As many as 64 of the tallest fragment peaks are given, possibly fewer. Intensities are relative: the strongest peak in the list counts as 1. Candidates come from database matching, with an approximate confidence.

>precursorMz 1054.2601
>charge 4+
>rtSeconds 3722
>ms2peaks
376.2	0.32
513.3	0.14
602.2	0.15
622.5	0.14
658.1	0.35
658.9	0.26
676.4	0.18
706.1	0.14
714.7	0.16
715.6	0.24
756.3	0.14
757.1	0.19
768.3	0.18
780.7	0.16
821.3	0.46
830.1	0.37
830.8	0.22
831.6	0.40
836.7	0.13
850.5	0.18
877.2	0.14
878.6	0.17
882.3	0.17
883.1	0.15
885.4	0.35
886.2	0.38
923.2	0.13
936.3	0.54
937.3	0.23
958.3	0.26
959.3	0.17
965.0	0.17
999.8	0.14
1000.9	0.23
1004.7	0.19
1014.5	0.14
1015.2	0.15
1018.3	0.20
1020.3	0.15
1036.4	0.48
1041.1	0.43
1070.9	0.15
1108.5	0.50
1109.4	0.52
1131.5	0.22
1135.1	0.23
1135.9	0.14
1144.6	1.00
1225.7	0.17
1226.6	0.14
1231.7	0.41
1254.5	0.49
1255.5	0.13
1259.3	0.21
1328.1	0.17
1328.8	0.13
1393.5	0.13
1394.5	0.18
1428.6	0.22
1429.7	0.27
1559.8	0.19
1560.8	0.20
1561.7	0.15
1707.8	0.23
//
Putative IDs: {"[TMT6plex]-NEEDIGAGDQGLMFGYATDETEEC[Carbamidomethyl]MPLTIVLAHK[TMT6plex] as its M+1 isotope": "uncertain, 60%", "[TMT6plex]-N[Deamidated]EEDIGAGDQGLMFGYATDETEEC[Carbamidomethyl]MPLTIVLAHK[TMT6plex]": "outside chance, 20%", "another sequence or form": "outside chance, 20%"}
Observed mass: 4213.011 Da (M+1 peak)
Fragment ions under the best match: 376.2 = y1, 513.3 = y2, 676.4 = y10²⁺, 756.3 = y11²⁺, 821.3 = y12²⁺, 936.3 = y14²⁺, 1108.5 = y17²⁺, 1144.6 = y18²⁺, 1225.7 = y19²⁺, 1254.5 = y20²⁺, 836.7 = y20³⁺, 1328.1 = y21²⁺, 1393.5 = y22²⁺, 602.2 = b3, 830.1 = b5, 958.3 = b7, 1015.2 = b8, 1428.6 = b12, 1559.8 = b13, 999.8 = b17²⁺, 1135.1 = y18-H2O²⁺, 1041.1 = b18-H2O²⁺, 885.4 = y21³⁺ or y13²⁺, 959.3 = b7+i, 1560.8 = b13+i

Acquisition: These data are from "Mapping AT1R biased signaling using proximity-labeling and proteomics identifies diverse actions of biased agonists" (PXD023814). Organism: Homo sapiens. The sample: material: cells (streptavidin-enriched proximity-labeled proteins); genotype: doxycycline-inducible AT1R-APEX overexpression; extract: biotin-streptavidin enrichment; method: TMT multiplexed labeling, Orbitrap. Protease used: trypsin. Dissociation method: CID. Low-resolution MS/MS; allow 0.5 m/z on fragment masses.